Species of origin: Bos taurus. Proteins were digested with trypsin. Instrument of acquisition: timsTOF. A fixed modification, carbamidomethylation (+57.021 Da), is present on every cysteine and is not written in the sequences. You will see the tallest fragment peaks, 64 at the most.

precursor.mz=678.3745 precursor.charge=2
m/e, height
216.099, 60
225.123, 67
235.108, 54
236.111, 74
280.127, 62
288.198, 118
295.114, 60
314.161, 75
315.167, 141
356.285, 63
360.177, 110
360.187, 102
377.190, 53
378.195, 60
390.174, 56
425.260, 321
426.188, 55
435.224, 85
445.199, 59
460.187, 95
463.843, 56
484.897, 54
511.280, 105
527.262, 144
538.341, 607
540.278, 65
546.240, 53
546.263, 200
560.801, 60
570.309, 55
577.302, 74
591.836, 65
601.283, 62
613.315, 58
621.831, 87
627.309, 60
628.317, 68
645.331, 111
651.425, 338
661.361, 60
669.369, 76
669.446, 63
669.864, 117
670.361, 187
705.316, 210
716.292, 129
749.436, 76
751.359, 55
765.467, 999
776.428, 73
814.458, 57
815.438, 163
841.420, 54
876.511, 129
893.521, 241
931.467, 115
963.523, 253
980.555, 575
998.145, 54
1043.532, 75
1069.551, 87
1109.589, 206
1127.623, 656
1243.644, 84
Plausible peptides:
1. LDFSQNLLHIR [firm, 99%]
Formula: C61H98N18O17; Error: -0.9 ppm; Protein match: Glycosylated lysosomal membrane protein (GLMP, Q0P5L7); Neutral mass: 1354.734 Da
Annotation:
* 288.198 = y2
* 425.260 = y3
* 538.341 = y4
* 651.425 = y5
* 765.467 = y6
* 893.521 = y7
* 980.555 = y8
* 1127.623 = y9
* 621.831 = y10(2+)
* 705.316 = b6
* 963.523 = y8-NH3
* 613.315 = y10-NH3(2+)
* 445.199 = b4-H2O
* 669.369 = p-H2O(2+)
* 669.864 = p-NH3(2+)
* 235.108 = internal FS
* 670.361 = p-NH3(2+) isotope